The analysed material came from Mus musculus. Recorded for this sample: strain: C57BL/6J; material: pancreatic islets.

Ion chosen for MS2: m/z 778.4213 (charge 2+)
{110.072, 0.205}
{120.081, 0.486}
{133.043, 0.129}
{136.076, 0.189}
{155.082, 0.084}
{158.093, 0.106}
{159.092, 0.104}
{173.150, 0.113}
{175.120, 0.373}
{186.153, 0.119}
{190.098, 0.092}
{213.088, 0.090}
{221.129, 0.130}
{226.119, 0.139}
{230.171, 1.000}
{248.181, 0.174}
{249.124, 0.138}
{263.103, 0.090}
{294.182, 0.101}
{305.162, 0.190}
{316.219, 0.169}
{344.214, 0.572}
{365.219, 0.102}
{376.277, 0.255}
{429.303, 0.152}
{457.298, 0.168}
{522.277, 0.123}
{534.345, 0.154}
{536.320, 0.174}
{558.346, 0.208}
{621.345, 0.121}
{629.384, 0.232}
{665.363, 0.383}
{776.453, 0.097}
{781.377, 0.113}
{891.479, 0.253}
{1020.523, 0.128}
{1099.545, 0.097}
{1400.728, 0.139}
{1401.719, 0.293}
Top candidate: [TMT6plex]-NITAFN[Deamidated]ETLFR
Est. probability: 99%
Competing matches: none in contention
Mods: a TMT 6/10/11-plex tag on the N-terminus and deamidation on N6 | Formula: C68[13C]4H111N16[15N]O21 | Precursor error: +2.3 ppm | Matched intensity: 61% | From protein: Transferrin receptor protein 1 (Tfrc, Q62351) | Taxon: Mus musculus
Ion assignments:
imm F: 120.081
y1-NH3: 158.093
y1: 175.120
tag ion: 230.171
internal-FN[Deamidated]: 263.103
y2-NH3: 305.162
a1: 316.219
b1: 344.214
a2: 429.303
b2: 457.298
y4: 536.320
b3: 558.346
b4: 629.384
y5: 665.363
b5: 776.453
b6: 891.479
b7: 1020.523
y9: 1099.545